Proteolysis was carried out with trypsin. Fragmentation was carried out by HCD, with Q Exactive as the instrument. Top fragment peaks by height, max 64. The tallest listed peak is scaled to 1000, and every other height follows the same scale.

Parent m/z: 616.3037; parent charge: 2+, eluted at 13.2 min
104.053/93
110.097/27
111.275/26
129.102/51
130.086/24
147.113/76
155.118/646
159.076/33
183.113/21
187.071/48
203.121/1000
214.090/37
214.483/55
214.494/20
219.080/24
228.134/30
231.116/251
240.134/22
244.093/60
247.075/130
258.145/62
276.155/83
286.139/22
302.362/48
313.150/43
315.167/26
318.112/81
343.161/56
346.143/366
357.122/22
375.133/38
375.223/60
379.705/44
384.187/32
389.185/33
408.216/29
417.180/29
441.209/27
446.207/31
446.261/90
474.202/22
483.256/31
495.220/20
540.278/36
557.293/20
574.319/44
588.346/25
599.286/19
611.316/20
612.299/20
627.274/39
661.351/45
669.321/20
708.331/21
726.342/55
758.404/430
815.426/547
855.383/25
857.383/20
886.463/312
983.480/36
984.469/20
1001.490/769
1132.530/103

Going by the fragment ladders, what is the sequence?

The neutral mass of the precursor (m/z 616.3037, 2+) is 1230.593 Da.

y ions in order from the C-terminus, measured from water plus a proton (19.018):
y1 147.113: +128.095 = K
y2 276.155: +129.042 = E
y3 375.223: +99.068 = V
y4 446.261: +71.038 = A
y5 574.319: +128.058 = Q
y6 661.351: +87.032 = S
y7 758.404: +97.053 = P
y8 815.426: +57.022 = G
y9 886.463: +71.037 = A
y10 1001.490: +115.027 = D
y11 1132.530: +131.040 = M
Delta (MH+ - last y): 99.07 = V

b ions: N-terminus first, starting mass one proton (1.007):
b2 231.116: +230.109 = possibly E + T, or M + V (order not shown)
b3 346.143: +115.027 = D
b4 417.180: +71.037 = A
b5 474.202: +57.022 = G
b? 857.383: +383.181 = a stretch of undetermined residues
From: last b ion; to: whole peptide (MH+ - H2O); difference: 356.21 = a stretch of undetermined residues

VMDAGPSQAVEK matches; calculated mass 1230.591 Da.

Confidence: 99%
Assigned peaks: 203.121 is a2+ | 1001.490 is y10+ | 815.426 is y8+ | 758.404 is y7+ | 346.143 is b3+ | 886.463 is y9+ | 231.116 is b2+ | 247.075 is int(MD) | 1132.530 is y11+ | 104.053 is imm M | 446.261 is y4+ | 276.155 is y2+ | 318.112 is int(MDA) | 147.113 is y1+ | 258.145 is y2-H2O+ | 375.223 is y3+ | 244.093 is int(DAG) | 129.102 is y1-H2O+ | 187.071 is int(DA) | 661.351 is y6+ | 574.319 is y5+ | 379.705 is y7++ | 313.150 is int(PSQ) | 375.133 is int(MDAG) | 983.480 is y10-H2O+ | 389.185 is a4+ | 159.076 is int(DA-CO) | 384.187 is int(PSQA) | 483.256 is int(PSQAV) | 446.207 is a5+ | 408.216 is y8++ | 417.180 is b4+ | 219.080 is int(MD-CO) | 130.086 is y1-NH3+ | 474.202 is b5+ | 984.469 is y10-NH3+ | 612.299 is int(PSQAVE) | 557.293 is y5-NH3+ | 857.383 is b9+